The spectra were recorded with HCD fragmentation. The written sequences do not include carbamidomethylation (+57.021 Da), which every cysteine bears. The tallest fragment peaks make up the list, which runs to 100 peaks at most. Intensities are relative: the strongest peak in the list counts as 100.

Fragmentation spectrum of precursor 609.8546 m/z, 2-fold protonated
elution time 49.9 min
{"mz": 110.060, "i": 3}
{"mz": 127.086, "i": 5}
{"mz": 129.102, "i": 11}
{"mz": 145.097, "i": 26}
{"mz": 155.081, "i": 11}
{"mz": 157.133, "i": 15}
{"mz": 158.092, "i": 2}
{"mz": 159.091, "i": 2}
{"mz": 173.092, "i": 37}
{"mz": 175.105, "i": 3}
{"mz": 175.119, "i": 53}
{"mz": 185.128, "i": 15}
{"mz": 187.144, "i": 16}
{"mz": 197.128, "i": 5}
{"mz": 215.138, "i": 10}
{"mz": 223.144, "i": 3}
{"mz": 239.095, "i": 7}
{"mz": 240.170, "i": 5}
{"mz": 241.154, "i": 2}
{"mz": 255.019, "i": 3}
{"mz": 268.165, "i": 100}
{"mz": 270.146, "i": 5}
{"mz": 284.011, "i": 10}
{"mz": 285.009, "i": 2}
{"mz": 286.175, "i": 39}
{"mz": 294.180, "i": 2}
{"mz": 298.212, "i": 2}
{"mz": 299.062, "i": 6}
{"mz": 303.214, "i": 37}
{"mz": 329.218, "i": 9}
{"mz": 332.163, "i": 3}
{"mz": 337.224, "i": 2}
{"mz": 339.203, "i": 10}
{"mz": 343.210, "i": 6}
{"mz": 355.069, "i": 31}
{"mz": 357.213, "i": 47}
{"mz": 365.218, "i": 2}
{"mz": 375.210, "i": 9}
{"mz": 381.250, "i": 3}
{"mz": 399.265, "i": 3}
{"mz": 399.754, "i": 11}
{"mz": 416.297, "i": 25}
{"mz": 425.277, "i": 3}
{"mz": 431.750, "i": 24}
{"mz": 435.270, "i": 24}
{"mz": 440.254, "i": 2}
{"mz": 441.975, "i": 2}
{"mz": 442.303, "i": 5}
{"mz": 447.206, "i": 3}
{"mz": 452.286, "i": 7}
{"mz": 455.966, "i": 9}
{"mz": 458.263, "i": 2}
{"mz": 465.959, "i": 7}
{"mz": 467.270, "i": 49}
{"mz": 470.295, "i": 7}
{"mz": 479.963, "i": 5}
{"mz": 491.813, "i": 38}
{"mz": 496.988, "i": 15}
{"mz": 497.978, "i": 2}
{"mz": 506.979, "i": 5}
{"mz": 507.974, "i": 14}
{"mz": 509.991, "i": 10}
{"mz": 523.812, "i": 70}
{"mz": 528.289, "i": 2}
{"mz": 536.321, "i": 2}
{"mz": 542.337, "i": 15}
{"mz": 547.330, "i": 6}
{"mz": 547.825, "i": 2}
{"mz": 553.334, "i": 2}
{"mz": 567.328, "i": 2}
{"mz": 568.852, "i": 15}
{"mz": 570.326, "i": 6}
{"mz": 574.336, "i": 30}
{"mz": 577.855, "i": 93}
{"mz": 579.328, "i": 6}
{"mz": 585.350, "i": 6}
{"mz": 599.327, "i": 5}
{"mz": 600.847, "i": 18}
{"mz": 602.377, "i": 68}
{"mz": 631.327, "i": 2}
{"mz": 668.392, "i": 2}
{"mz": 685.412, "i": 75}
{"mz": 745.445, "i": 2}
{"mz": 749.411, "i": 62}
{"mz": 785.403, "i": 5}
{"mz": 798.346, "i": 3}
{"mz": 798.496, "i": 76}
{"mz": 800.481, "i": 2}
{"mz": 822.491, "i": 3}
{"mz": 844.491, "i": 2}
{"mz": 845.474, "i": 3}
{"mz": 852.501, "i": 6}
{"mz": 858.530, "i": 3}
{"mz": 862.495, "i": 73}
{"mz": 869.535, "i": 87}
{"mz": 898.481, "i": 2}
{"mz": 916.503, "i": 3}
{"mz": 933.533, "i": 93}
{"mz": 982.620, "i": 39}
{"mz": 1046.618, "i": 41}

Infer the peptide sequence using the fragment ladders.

At charge 2+, a precursor m/z of 609.8546 gives a neutral mass of 1217.695 Da.

y series (read from the C-terminus; start 19.018, water plus a proton):
y1 175.119: +156.101 = R
y2 303.214: +128.095 = K
y3 416.297: +113.083 = L/I
y4 602.377: +186.080 = W
y5 749.411: +147.034 = M(+15.99)
y6 862.495: +113.084 = L/I
y7 933.533: +71.038 = A
y8 1046.618: +113.085 = L/I
Subtract the last y ion from the whole peptide (MH+): 172.08 = perhaps A + T (order unknown)

We read the b series from the N-terminus, starting from a proton (1.007):
b2 173.092: +172.085 = perhaps A + T (order unknown)
b3 286.175: +113.083 = L/I
b4 357.213: +71.038 = A
b5 470.295: +113.082 = L/I
b? 916.503: +446.208 = an unassigned stretch
End of the b ladder to MH+ - H2O: 284.19 = perhaps K + R (order unknown)

These singly charged ions give only part of the sequence: <gap 172.085>LALM[Oxidation]WLKR. Read L as L or I.

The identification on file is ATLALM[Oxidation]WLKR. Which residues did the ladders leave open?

AT weighs 172.085, for the gap of 172.085.
Peptide mass: 1217.695 Da (calculated).

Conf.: confident
Matched peaks: 145.097: a2, 155.081: b2-H2O, 157.133: internal-LA-CO, 158.092: y1-NH3, 159.091: imm(W), 173.092: b2, 175.119: y1, 185.128: internal-LA, 187.144: internal-TL-CO, 197.128: internal-TL-H2O, 215.138: internal-TL, 268.165: b3-H2O, 286.175: b3, 298.212: internal-LAL, 303.214: y2, 329.218: a4, 332.163: internal-ALM[Oxidation], 339.203: b4-H2O, 343.210: y5-CH4SO^2+, 357.213: b4, 375.210: y5^2+, 399.754: y6-CH4SO^2+, 416.297: y3, 431.750: y6^2+, 435.270: y7-CH4SO^2+, 442.303: a5, 447.206: internal-LM[Oxidation]W, 452.286: b5-H2O, 467.270: y7^2+, 470.295: b5, 491.813: y8-CH4SO^2+, 523.812: y8^2+, 542.337: y9-CH4SO^2+, 553.334: b6-CH4SO, 574.336: y9^2+, 577.855: precursor-CH4SO^2+, 585.350: y4-NH3, 599.327: b6-H2O, 600.847: precursor-H2O^2+, 602.377: y4, 685.412: y5-CH4SO, 749.411: y5, 785.403: b7-H2O, 798.496: y6-CH4SO, 845.474: y6-NH3, 852.501: b8-CH4SO, 862.495: y6, 869.535: y7-CH4SO, 898.481: b8-H2O, 916.503: b8, 933.533: y7, 982.620: y8-CH4SO, 1046.618: y8